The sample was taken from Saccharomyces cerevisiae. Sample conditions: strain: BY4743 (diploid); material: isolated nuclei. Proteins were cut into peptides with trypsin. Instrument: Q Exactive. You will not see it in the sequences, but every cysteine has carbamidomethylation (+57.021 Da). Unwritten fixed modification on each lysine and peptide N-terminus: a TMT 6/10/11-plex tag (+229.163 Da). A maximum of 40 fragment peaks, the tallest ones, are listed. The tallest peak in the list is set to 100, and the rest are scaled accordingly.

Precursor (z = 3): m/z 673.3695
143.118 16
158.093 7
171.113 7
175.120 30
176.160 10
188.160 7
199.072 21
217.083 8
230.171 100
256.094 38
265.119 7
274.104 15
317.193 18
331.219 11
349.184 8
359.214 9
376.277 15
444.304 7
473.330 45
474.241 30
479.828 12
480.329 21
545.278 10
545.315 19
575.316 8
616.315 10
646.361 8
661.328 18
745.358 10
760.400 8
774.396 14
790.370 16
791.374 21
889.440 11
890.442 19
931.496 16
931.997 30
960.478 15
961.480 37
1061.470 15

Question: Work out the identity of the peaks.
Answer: [(376.277, "y1"), (473.330, "y2"), (444.304, "y4^2"), (479.828, "y5^2"), (359.214, "b1"), (474.241, "b2"), (545.278, "b3"), (616.315, "b4"), (745.358, "b5"), (331.219, "a1"), (230.171, "tag ion")]

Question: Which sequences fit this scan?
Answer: EDAAEAEDAGKPK - 99%

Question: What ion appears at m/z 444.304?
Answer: m/z 444.304 is due to y4^2, that is, the last 4 residues (GKPK), charge 2+.

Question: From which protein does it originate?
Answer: Suppressor protein STM1 (STM1, P39015), residues 133 to 145.

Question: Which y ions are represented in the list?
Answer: y1, y2, y4 and y5.